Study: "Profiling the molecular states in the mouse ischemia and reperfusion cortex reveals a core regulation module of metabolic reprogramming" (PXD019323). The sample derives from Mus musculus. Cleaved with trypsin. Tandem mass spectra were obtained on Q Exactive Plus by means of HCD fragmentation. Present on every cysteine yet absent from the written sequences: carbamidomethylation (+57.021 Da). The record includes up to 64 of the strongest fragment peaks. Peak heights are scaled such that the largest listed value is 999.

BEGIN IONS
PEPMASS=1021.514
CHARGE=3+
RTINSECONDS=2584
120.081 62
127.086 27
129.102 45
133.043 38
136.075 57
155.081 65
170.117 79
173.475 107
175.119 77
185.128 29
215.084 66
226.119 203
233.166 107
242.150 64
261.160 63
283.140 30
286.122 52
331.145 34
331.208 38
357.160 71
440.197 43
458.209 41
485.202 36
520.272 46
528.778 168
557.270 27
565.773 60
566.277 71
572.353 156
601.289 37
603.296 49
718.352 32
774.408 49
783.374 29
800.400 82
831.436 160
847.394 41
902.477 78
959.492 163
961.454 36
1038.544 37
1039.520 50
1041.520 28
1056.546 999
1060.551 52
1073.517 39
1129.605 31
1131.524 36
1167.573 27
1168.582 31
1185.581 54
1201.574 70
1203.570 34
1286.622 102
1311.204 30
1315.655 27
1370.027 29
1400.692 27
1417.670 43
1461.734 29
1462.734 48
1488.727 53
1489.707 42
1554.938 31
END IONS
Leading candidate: FIPQMTAGK(hib)CIGAIAMTEPGAGSDLQGVR
Match probability: 90%
Modified residues: hydroxyisobutyrylation on K9 | Molecular formula: C131H216N36O42S3 | Calculated monoisotopic mass: 3061.5035 Da | Matched intensity: 73% | Bonds covered: 16 of 28 | Protein match: Long-chain specific acyl-CoA dehydrogenase, mitochondrial (Acadl, P51174) | Taxon: Mus musculus | Observed mass: 3061.520 Da | Residues the ladder does not order: F1-I2, P3-T6, A7-K9, C10-A13, S23-D24, L25-Q26, G27-V28
Peak annotations: 120.08 (imm(F)); 127.09 (int(PG-CO)); 133.04 (imm(C(cam))); 155.08 (int(PG)); 175.12 (y1+); 185.13 (int(AI)); 226.12 (int(PQ)); 233.17 (a2+); 242.15 (int(LQ)); 261.16 (b2+); 283.14 (int(PGAG)); 331.15 (int(CIG)); 331.21 (y3+); 357.16 (int(PQM)); 458.21 (int(PQMT)); 485.20 (int(PGAGSD)); 520.27 (y11-NH3++); 528.78 (y11++); 572.35 (y5+); 718.35 (b6+); 774.41 (y7+); 831.44 (y8+); 902.48 (y9+); 959.49 (y10+); 1038.54 (y11-H2O+); 1039.52 (y11-NH3+); 1056.55 (y11+); 1060.55 (b9+); 1167.57 (y12-H2O+); 1168.58 (y12-NH3+); 1185.58 (y12+); 1203.57 (b10-NH3+); 1286.62 (y13+); 1315.66 (b11-H2O+); 1417.67 (y14+); 1461.73 (b13+); 1462.73 (b13+ iso1); 1488.73 (y15+)